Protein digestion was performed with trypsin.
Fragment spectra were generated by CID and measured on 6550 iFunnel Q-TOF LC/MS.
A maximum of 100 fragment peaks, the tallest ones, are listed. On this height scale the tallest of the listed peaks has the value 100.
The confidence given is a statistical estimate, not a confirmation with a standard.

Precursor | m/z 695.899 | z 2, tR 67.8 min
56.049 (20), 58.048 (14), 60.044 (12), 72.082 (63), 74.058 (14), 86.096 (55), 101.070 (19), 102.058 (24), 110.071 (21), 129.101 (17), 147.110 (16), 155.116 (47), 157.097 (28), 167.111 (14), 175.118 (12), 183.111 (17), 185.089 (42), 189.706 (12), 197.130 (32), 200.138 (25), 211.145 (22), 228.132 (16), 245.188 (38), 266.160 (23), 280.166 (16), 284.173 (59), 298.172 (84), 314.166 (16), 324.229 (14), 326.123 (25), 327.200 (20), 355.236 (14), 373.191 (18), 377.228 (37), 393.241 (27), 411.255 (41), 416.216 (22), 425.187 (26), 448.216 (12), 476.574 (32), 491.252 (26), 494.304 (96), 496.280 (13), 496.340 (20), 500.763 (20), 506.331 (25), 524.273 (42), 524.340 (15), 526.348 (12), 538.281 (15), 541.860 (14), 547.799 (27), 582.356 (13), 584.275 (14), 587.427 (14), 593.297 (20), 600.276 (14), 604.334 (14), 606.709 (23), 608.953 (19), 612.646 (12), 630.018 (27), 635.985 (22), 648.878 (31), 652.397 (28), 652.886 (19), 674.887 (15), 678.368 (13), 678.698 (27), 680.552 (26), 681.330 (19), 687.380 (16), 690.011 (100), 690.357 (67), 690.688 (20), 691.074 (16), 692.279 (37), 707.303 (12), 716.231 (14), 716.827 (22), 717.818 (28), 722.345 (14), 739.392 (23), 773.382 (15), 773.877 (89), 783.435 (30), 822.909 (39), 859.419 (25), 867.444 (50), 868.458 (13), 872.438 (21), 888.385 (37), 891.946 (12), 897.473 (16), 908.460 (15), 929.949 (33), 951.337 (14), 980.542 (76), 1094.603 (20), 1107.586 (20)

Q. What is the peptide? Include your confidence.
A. SPLLLQMNPIHK
Probability: 0.99

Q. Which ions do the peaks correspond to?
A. 60.044 = a1, 86.096 = imm(L/I), 101.070 = imm(Q), 110.071 = imm(H), 129.101 = y1-H2O, 147.110 = y1, 157.097 = a2, 185.089 = b2, 266.160 = y2-H2O, 280.166 = b3-H2O, 284.173 = y2, 298.172 = b3, 393.241 = b4-H2O, 411.255 = b4, 494.304 = y4, 506.331 = b5-H2O, 524.340 = b5, 652.397 = b6, 687.380 = precursor-NH3++, 722.345 = y6-NH3, 739.392 = y6, 783.435 = b7, 867.444 = y7, 897.473 = b8, 980.542 = y8

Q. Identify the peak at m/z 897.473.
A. m/z 897.473 is assigned as b8, that is, the first 8 residues (SPLLLQMN), charge 1+.